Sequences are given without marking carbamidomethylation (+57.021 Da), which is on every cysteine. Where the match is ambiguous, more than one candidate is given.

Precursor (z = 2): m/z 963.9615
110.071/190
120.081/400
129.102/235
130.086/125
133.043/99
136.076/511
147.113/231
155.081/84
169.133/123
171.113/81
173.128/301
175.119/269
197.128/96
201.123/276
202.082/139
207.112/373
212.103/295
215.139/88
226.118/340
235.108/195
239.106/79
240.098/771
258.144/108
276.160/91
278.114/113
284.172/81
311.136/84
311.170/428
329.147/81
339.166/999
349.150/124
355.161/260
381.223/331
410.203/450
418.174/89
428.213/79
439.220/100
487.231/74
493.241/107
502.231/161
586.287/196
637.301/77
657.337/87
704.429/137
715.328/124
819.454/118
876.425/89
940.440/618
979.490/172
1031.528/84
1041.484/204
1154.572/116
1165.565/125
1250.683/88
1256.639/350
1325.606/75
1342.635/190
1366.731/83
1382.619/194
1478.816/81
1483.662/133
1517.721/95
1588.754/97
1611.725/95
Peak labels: 110.071 = imm. H, 120.081 = imm. F, 129.102 = y1-H2O, 130.086 = y1-NH3, 133.043 = imm. C(cam), 147.113 = y1, 169.133 = PV-CO internal, 171.113 = VA internal, 197.128 = PV internal, 212.103 = a2, 226.118 = PQ internal, 240.098 = b2, 284.172 = y2, 311.170 = a3, 339.166 = b3, 381.223 = y3, 410.203 = b4, 487.231 = PQFN internal, 493.241 = b5-H2O, 657.337 = y5, 1031.528 = y8, 1256.639 = y10, 1517.721 = y12, 1588.754 = y13
Suggested sequence: [+27.9949]-NPVATCPQFNLFEPHK
P(correct): 0.85
PTMs: formylation on the N-terminus; Theoretical neutral mass: 1925.9094 Da; Precursor mass error: -0.5 ppm; Intensity explained: 49%; Bonds covered: 9 of 15; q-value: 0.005; Order taken from the database: N1-P2, T5-C6, P7-Q8, F9-L11, F12-E13

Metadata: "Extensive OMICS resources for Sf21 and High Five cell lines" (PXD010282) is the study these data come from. The study's record names Spodoptera frugiperda and Trichoplusia ni. Conditions of this sample: strain: Sf21; material: cells; extract: tryptic peptides, high pH reversed-phase prefractionated; method: MaxQuant Andromeda peak list, HCD FTMS. The protein sample was treated with trypsin for digestion. The software merged each recognised isotope cluster into one peak at charge 1.